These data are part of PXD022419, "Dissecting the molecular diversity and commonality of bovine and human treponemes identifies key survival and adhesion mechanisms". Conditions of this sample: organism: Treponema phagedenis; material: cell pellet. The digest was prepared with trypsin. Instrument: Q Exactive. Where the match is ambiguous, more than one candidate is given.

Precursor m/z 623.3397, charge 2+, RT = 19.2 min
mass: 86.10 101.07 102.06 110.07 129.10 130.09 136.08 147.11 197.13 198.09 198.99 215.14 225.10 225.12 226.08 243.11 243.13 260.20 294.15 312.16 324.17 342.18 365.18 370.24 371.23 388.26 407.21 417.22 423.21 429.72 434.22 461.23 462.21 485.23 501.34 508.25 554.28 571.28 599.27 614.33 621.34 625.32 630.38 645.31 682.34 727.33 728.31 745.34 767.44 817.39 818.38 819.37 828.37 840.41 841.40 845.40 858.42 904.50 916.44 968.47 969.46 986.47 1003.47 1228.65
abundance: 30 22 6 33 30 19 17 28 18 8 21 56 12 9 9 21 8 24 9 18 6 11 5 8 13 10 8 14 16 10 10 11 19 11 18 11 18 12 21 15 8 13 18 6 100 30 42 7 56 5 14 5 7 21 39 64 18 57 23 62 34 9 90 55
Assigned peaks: 147.11 (y1 +K) | 260.20 (y2 +L) | 388.26 (y3 +Q) | 501.34 (y4 +I) | 630.38 (y5 +E) | 767.44 (y6 +H) | 904.50 (y7 +H) | 243.11 (b2 +QN) | 342.18 (b3 +V) | 745.34 (b6 +HHE) | 858.42 (b7 +I) | 429.72 (b7++) | 129.10 (y1-H2O) | 130.09 (y1-NH3) | 370.24 (y3-H2O) | 371.23 (y3-NH3) | 225.10 (b2-H2O) | 226.08 (b2-NH3) | 324.17 (b3-H2O) | 461.23 (b4-H2O) | 462.21 (b4-NH3) | 599.27 (b5-NH3) | 727.33 (b6-H2O) | 728.31 (b6-NH3) | 840.41 (b7-H2O) | 841.40 (b7-NH3) | 968.47 (b8-H2O) | 969.46 (b8-NH3) | 485.23 (b8-NH3++) | 101.07 (a1) | 614.33 (prec-H2O++) | 508.25 (internal HEIQ) | 86.10 (Imm-L/I) | 102.06 (Imm-E) | 110.07 (Imm-H)
Possible identities:
* QNVHHEIQLK | very strong
Molecular formula: C54H88N18O16 | Theoretical neutral mass: 1244.6626 Da | Intensity explained: 55% | Bonds covered: 8 of 9 | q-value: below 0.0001 | Measured neutral mass: 1244.665 Da | Order not fixed by the main ion series: Q1-N2
Probable second peptide in the scan: EISAYGAHNQR, charge 2, m/z 623.30; its peaks: 243.13 (b2) | 417.22 (y3) | 554.28 (y4) | 625.32 (y5) | 682.34 (y6) | 845.40 (y7) | 916.44 (y8) | 1003.47 (y9)